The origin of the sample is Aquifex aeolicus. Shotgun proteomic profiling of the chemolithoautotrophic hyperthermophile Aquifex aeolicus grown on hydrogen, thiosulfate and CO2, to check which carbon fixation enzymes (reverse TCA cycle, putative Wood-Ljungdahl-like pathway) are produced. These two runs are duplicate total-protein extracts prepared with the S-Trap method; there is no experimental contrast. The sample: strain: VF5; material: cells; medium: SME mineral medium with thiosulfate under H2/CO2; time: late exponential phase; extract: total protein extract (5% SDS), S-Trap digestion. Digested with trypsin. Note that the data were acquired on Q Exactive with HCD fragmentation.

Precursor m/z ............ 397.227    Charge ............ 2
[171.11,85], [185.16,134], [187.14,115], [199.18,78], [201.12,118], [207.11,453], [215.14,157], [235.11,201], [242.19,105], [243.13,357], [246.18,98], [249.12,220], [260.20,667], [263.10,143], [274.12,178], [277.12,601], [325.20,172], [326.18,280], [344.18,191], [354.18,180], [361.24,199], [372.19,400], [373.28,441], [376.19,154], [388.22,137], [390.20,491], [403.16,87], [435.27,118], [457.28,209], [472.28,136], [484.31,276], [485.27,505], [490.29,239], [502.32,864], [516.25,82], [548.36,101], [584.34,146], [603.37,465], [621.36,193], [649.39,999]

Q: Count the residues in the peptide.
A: 7 residues.

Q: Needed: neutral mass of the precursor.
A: It is 792.439 Da, since (m/z − 1.00728) × 2 gives that value.

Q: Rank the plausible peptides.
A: GSFELLK
P(correct): 98%

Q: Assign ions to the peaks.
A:
y(2) 260.20
y(3) 373.28
y(4) 502.32
y(5) 649.39
y(5)++ 325.20
y(2)-H2O 242.19
y(4)-H2O 484.31
b(3)-H2O 274.12
b(4)-H2O 403.16
b(5)-H2O 516.25
precursor-H2O++ 388.22
internal FEL 390.20

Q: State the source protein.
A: Small ribosomal subunit protein uS19 (rpsS, O66435), residues 9 to 15.